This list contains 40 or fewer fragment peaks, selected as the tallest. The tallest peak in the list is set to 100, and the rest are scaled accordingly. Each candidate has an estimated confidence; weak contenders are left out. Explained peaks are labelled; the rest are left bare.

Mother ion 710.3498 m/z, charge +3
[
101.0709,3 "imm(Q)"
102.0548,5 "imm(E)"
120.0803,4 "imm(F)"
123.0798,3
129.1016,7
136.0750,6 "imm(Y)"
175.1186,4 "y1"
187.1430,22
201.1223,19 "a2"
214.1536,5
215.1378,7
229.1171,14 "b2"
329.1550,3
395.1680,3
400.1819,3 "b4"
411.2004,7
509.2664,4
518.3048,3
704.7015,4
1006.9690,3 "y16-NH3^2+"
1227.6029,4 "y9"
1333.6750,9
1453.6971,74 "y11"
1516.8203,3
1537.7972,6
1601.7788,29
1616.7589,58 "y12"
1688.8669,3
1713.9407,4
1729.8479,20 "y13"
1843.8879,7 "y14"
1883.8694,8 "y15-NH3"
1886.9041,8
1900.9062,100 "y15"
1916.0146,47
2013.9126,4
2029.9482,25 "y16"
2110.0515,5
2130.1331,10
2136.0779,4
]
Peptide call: VEGNLYPEYLEDRQTFR
Chance of being right: 99%
Other possibilities: none found
Modifications: none
Chemical formula: C95H141N25O31
Monoisotopic mass: 2128.0225 Da
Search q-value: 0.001

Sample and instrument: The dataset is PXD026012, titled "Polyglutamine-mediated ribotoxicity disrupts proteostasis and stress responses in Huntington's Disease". Species listed for the study: Homo sapiens and Mus musculus. Enzymatic digestion was performed using trypsin. Fragment m/z values are singly charged equivalents where a charge could be assigned, and as recorded otherwise.